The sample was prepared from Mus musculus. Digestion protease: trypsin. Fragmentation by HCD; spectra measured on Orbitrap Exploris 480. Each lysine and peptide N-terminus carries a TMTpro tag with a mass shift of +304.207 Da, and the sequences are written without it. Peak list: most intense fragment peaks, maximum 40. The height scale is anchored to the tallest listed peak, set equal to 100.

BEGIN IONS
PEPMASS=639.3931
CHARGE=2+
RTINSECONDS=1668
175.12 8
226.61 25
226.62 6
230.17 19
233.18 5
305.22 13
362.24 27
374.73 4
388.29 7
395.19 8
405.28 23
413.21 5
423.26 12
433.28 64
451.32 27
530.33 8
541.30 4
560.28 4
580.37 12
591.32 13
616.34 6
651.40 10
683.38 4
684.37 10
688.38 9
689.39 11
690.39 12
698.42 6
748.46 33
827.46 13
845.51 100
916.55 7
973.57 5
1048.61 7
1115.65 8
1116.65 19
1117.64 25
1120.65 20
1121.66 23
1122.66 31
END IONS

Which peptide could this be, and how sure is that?
GAPPAEK - firm, 99%

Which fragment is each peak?
451.32 y1, 580.37 y2, 651.40 y3, 748.46 y4, 374.73 y4(2+), 845.51 y5, 423.26 y5(2+), 916.55 y6, 362.24 b1, 433.28 b2, 530.33 b3, 698.42 b5, 827.46 b6, 405.28 a2, 395.19 internal-PPAE, 305.22 cleaved tag

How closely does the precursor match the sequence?
Theoretical m/z = 639.3891, thus error = +6.3 ppm.

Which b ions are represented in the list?
b1, b2, b3, b5 and b6.

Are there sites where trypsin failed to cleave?
Zero missed sites.

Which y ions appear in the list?
y1, y2, y3, y4, y5 and y6.